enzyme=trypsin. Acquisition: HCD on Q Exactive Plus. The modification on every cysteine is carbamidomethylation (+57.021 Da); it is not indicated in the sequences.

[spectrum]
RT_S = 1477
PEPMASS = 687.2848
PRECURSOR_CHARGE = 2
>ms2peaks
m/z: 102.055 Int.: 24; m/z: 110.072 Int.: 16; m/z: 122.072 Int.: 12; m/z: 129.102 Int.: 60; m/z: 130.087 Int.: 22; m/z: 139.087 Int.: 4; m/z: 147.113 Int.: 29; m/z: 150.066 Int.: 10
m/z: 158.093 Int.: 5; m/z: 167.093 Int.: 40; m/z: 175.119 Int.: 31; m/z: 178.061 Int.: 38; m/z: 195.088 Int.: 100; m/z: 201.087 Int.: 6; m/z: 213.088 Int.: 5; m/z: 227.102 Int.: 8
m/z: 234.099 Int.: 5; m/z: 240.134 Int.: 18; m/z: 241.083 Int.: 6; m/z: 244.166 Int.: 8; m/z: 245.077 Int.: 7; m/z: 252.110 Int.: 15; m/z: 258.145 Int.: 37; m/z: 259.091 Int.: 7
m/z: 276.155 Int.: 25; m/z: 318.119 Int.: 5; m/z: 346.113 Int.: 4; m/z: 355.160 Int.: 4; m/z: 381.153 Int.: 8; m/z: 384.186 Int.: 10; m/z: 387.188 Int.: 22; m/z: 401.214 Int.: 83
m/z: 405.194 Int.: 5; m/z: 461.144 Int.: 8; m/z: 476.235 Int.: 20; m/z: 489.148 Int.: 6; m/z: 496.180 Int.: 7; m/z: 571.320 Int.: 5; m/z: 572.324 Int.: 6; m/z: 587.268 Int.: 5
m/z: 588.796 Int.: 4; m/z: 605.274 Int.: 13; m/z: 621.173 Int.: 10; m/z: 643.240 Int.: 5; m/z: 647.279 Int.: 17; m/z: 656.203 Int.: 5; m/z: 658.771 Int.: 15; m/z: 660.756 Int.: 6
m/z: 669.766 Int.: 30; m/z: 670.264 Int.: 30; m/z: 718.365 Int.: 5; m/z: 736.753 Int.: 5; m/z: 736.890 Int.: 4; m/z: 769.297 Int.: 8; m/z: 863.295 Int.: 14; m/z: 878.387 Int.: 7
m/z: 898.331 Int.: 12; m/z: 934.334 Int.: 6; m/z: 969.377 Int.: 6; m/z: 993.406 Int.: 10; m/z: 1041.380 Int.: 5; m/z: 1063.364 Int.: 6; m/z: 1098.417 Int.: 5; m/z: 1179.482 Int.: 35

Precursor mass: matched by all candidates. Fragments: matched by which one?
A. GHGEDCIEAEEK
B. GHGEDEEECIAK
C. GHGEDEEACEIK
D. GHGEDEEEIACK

Option A.

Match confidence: very high
Peak identities:
147.113 → y1
276.155 → y2
405.194 → y3
476.235 → y4
605.274 → y5
718.365 → y6
878.387 → y7
993.406 → y8
1179.482 → y10
658.771 → y11²⁺
195.088 → b2
252.110 → b3
381.153 → b4
496.180 → b5
656.203 → b6
769.297 → b7
898.331 → b8
969.377 → b9
1098.417 → b10
129.102 → y1-H2O
130.087 → y1-NH3
258.145 → y2-H2O
387.188 → y3-H2O
587.268 → y5-H2O
234.099 → b3-H2O
167.093 → a2
201.087 → internal EA
241.083 → internal EE-H2O
245.077 → internal ED
259.091 → internal EE
102.055 → immonium E
110.072 → immonium H